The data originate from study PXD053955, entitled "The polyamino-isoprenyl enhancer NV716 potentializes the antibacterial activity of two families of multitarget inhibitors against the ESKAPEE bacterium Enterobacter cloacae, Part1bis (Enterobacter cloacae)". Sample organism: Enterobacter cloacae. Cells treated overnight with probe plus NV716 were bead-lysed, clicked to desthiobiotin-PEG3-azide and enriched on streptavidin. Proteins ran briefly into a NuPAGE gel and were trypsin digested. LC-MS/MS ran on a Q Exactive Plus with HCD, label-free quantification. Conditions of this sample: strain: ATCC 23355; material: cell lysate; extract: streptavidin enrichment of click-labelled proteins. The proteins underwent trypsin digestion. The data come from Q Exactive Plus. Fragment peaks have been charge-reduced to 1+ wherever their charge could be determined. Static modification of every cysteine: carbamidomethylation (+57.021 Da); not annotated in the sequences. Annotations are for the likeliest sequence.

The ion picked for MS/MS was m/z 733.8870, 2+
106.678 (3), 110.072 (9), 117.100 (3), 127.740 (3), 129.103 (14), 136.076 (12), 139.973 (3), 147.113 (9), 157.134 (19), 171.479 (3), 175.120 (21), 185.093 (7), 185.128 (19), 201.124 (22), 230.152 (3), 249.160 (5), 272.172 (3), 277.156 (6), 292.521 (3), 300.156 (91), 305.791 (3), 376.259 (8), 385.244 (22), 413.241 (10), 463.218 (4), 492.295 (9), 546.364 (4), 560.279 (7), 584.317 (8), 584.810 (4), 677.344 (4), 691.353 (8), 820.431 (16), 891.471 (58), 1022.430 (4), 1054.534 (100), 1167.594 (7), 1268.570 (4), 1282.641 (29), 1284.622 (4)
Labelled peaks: y1 +K (147.113), y3 +TK (376.259), y5 +GI (546.364), y7 +NC (820.431), y8 +A (891.471), y9 +Y (1054.534), y10(2+) +I (584.317), y11 +D (1282.641), y12(2+) +A (677.344), b2 +IA (185.128), b3 +D (300.156), b4 +I (413.241), y1-H2O (129.103), a2 (157.134), a4 (385.244), internal TK (230.152), internal IY-CO (249.160), internal IY (277.156), internal ADIY (463.218), immonium Y (136.076)
Best hit: IADIYANCGITKK (near certain)
Chemical formula: C64H107N17O20S
Calculated monoisotopic mass: 1465.7599 Da
Error: -0.3 ppm
Backbone bonds with an ion: 9 of 12
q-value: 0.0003
From protein: Phosphopentomutase (deoB, A0AAW6S8W1)
Protein positions: 260-272
Species: Enterobacter cloacae
Stretches of unproven order: N7-C8, G9-I10, T11-K12